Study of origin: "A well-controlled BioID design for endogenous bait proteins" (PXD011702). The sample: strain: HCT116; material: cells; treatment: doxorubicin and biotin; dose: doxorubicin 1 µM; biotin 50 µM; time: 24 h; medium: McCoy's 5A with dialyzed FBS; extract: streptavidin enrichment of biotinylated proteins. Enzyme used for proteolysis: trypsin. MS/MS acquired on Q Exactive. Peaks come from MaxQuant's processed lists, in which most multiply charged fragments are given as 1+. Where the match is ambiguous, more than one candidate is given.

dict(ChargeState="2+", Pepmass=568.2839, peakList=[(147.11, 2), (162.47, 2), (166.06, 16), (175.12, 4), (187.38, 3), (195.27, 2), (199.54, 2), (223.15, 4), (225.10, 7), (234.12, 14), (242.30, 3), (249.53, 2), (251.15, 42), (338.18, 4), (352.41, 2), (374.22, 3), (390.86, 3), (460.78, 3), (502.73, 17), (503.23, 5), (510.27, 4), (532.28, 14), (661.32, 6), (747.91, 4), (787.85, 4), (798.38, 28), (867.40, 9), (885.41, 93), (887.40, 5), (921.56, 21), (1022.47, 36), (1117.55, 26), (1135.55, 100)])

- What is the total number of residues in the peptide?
  It has 10 residues.

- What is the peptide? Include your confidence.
  IHSHEGTAQR 0.99

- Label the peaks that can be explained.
  1135.55 [parent] | 885.41 [y8] | 251.15 [b2] | 1022.47 [y9] | 798.38 [y7] | 502.73 [y9-H2O^2] | 532.28 [y5] | 867.40 [y8-H2O] | 225.10 [internal-HS] | 661.32 [y6] | 503.23 [y9-NH3^2] | 175.12 [y1] | 338.18 [b3] | 223.15 [a2] | 374.22 [y3]

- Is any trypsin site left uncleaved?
  None present.

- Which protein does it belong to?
  Envoplakin (EVPL, Q92817), residues 566 to 575.

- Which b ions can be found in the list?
  b2 and b3.

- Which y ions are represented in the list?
  y1, y3, y5, y6, y7, y8 and y9.